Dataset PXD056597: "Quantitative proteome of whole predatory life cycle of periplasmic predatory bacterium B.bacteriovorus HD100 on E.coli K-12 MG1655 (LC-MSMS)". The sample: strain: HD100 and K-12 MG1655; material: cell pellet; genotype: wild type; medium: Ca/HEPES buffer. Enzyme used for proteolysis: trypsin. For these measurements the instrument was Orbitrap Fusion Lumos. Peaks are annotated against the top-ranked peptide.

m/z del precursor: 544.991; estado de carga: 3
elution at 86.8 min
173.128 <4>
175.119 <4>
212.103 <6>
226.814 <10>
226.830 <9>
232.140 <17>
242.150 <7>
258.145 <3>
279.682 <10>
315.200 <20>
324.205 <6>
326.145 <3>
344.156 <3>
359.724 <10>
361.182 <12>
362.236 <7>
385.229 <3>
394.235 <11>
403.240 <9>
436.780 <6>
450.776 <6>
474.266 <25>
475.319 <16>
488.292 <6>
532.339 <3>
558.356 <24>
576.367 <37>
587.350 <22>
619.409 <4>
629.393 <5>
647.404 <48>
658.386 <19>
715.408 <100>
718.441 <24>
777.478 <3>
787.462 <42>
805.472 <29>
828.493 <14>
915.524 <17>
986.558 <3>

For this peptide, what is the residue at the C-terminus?
That is arginine (R).

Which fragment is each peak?
- 175.12: y1+
- 232.14: y2+
- 361.18: y3+
- 474.27: y4+
- 587.35: y5+
- 658.39: y6+
- 715.41: y7+
- 828.49: y8+
- 915.52: y9+
- 986.56: y10+
- 362.24: b1+
- 475.32: b2+
- 576.37: b3+
- 647.40: b4+
- 718.44: b5+
- 805.47: b6+
- 344.16: y3-NH3+
- 558.36: b3-H2O+
- 629.39: b4-H2O+
- 787.46: b6-H2O+
- 619.41: a4+
- 777.48: a6+
- 242.15: internal LGA
- 258.15: internal SLG

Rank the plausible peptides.
(+304.21)-GLTAASLGALLEGR
Posterior probability: 99%
Alternatives: none